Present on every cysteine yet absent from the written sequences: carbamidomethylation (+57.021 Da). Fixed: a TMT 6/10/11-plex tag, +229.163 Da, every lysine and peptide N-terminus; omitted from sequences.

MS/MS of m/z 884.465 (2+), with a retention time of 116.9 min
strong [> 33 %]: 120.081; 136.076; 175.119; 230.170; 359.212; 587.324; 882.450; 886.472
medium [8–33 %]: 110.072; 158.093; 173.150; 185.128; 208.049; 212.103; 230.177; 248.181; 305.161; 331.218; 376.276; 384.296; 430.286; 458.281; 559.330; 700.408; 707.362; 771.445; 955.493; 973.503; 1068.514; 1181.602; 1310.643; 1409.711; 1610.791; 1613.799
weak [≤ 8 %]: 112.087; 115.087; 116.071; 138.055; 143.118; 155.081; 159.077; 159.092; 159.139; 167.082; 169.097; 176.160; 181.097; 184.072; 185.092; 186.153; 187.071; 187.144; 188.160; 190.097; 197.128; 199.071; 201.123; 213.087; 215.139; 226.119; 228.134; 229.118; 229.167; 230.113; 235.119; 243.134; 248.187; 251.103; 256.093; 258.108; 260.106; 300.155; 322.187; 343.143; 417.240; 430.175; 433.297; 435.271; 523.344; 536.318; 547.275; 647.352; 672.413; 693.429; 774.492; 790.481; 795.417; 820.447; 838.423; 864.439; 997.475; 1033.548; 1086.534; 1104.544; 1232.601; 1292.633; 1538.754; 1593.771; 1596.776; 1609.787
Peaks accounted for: y1 (175.119) | y2 (322.187) | y3 (435.271) | y4 (536.318) | y6 (795.417) | y7 (882.450) | y8 (997.475) | y9 (1068.514) | y10 (1181.602) | y11 (1310.643) | y12 (1409.711) | b1 (359.212) | b2 (458.281) | b3 (587.324) | b4 (700.408) | b5 (771.445) | b6 (886.472) | b7 (973.503) | b8 (1104.544) | b9 (1232.601) | y1-NH3 (158.093) | y2-NH3 (305.161) | y5-NH3 (647.352) | y7-H2O (864.439) | y11-H2O (1292.633) | b7-H2O (955.493) | b8-H2O (1086.534) | a1 (331.218) | a2 (430.286) | a3 (559.330) | a4 (672.413) | internal AD-CO (159.077) | internal LA (185.128) | internal AD (187.071) | internal TL-CO (187.144) | internal TL-H2O (197.128) | internal VE-CO (201.123) | internal QT-H2O (212.103) | internal TL (215.139) | internal VE (229.118) | internal QT (230.113) | internal EL (243.134) | internal MQ (260.106) | internal LAD (300.155) | immonium R-NH3 (112.087) | immonium F (120.081) | tag ion (230.170)
Candidate: EVELADSMQTLFR, probability 0.99
Molecular formula: C74[13C]4H127N18[15N]O25S | Calculated mass: 1766.9076 Da | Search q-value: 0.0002 | Source protein: Neurofibromin (NF1, P21359) | Taxon: Homo sapiens | Neutral mass: 1766.915 Da | Residues the ladder does not order: none

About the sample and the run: Biological source: Homo sapiens. Sample details: run type: fraction series; material: cells; fraction: 4. Proteins were proteolysed with trypsin. Acquisition details: instrument Q Exactive HF, fragmentation HCD.